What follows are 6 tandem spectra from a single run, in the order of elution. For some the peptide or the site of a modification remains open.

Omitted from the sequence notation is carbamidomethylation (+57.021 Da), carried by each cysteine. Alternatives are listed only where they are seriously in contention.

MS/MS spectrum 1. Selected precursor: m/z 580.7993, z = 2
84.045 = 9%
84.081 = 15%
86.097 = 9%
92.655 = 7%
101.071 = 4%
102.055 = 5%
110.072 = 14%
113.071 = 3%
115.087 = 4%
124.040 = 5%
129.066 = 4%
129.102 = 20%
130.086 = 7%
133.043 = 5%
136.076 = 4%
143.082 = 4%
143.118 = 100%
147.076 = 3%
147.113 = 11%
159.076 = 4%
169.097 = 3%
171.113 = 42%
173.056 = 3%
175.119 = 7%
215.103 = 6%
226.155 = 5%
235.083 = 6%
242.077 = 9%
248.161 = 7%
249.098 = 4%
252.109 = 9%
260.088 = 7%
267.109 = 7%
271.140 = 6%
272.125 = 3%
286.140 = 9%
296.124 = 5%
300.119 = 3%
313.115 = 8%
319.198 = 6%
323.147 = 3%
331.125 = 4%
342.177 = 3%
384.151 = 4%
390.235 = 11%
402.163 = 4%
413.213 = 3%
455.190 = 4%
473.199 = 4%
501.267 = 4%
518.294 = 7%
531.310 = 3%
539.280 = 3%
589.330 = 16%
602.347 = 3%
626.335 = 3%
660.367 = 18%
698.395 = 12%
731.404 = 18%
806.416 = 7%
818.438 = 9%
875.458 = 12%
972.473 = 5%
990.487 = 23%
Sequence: AVN[Deamidated]GSAAAQAATK (firm, 99%)
Ion assignments: 147.113: y1, 248.161: y2, 319.198: y3, 390.235: y4, 518.294: y5, 589.330: y6, 660.367: y7, 731.404: y8, 818.438: y9, 875.458: y10, 990.487: y11, 171.113: b2, 286.140: b3, 129.102: y1-H2O, 130.086: y1-NH3, 501.267: y5-NH3, 972.473: y11-H2O, 143.118: a2, 115.087: int(AA-CO), 143.082: int(AA), 159.076: int(SA), 173.056: int(N[Deamidated]G), 215.103: int(VN[Deamidated]), 242.077: int(N[Deamidated]GS-H2O), 260.088: int(N[Deamidated]GS), 271.140: int(AAQ), 272.125: int(VN[Deamidated]G), 331.125: int(N[Deamidated]GSA), 342.177: int(AAAQ), 84.045: immonium Q-NH3, 84.081: immonium K-NH3, 101.071: immonium Q

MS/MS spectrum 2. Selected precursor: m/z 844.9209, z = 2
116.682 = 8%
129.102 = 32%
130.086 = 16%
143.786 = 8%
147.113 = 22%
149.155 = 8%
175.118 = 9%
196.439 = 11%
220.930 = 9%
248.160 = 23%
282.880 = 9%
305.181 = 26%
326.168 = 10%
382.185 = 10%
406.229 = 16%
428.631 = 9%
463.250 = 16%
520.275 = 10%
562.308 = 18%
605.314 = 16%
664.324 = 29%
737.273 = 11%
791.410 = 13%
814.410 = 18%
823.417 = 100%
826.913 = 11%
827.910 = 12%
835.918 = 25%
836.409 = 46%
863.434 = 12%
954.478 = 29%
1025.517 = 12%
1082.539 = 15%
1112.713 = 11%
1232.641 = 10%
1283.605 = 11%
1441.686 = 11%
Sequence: RGYAR[Deamidated]SVYAGSGGTGTK (good, 90%)
Ion assignments: 147.113: y1, 248.160: y2, 305.181: y3, 406.229: y4, 463.250: y5, 520.275: y6, 664.324: y8, 605.314: b5, 791.410: b7, 954.478: b8, 1025.517: b9, 1082.539: b10, 1283.605: b13, 1441.686: b15, 129.102: y1-H2O, 130.086: y1-NH3, 835.918: parent-H2O^2+, 836.409: parent-NH3^2+

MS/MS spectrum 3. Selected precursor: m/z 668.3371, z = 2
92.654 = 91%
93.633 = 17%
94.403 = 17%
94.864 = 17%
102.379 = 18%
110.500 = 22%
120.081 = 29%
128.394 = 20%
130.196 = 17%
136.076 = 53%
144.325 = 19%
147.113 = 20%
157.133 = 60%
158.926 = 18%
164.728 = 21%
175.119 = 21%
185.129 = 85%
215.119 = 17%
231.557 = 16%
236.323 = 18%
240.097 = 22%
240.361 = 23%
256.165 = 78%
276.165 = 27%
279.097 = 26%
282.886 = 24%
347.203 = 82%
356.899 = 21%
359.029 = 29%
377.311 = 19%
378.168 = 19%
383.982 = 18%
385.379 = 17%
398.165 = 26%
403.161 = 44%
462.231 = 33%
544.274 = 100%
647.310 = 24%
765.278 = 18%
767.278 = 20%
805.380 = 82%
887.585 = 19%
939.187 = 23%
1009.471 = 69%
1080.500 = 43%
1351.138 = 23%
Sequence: ALAAGFGTNAN[Deamidated]ATR (firm, 98%)
Ion assignments: 175.119: y1, 276.165: y2, 347.203: y3, 462.231: y4, 647.310: y6, 805.380: y8, 1009.471: y10, 1080.500: y11, 185.129: b2, 256.165: b3, 157.133: a2, 120.081: immonium F

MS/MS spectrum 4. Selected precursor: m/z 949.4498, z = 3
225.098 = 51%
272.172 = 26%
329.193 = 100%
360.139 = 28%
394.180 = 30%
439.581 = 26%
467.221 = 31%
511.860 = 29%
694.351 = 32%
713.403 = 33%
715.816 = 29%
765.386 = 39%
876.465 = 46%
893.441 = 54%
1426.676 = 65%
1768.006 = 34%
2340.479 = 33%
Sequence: SHLEVQAQGENSPSTEEFYN[Deamidated]RIGPR (fair, 70%); else SHLEVQAQGEN[Deamidated]SPSTEEFYNRIGPR (speculative, 15%)
Ion assignments (first sequence): 272.172: y2, 329.193: y3, 713.403: y6, 876.465: y7, 225.098: b2, 467.221: b4, 694.351: b6, 765.386: b7, 893.441: b8, 360.139: int(TEE)

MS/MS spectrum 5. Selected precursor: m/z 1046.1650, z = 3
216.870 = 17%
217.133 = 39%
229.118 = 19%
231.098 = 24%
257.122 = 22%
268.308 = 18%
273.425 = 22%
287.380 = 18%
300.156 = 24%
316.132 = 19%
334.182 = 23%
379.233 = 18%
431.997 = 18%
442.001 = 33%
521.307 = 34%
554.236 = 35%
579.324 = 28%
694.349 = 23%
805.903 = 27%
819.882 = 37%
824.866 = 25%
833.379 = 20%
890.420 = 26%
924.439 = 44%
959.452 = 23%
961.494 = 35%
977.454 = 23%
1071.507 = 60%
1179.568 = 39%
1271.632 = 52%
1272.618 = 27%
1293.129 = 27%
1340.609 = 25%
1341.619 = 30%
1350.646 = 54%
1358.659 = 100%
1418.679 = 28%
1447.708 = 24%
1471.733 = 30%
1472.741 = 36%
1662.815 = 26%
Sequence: PFGHDLQSSEELSTHLSSLFTEDQIYR (good, 90%)
Ion assignments: 579.324: y4, 694.349: y5, 924.439: y7, 1071.507: y8, 1271.632: y10, 1358.659: y11, 1471.733: y12, 554.236: b5, 1340.609: b12, 833.379: b15^2+, 1341.619: y11-NH3, 890.420: y15-NH3^2+, 824.866: b15-NH3^2+, 217.133: a2, 229.118: int(DL), 231.098: int(TE), 1472.741: y12 isotope

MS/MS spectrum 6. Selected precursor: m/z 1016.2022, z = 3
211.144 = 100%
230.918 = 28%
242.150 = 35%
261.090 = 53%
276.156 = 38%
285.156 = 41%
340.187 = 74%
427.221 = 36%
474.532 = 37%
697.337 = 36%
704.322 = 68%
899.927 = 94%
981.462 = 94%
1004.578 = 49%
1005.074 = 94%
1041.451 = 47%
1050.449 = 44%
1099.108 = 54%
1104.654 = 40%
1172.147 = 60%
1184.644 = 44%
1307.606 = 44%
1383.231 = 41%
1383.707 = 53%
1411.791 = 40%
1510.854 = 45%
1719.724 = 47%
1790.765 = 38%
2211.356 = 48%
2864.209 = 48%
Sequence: PIESNYFGMPLSTVVSPERPIPVFIEK (good, 90%)
Ion assignments: 276.156: y2, 1411.791: y12, 1510.854: y13, 1004.578: y18^2+, 1172.147: y21^2+, 211.144: b2, 340.187: b3, 427.221: b4, 704.322: b6, 1005.074: y18^2+ isotope

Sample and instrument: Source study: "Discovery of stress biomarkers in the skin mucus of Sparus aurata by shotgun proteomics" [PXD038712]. Biological source: Sparus aurata. Sample details: material: skin mucus; treatment: hypoxia. The peptides come from proteins digested with trypsin. What were the spectra measured on? Q Exactive.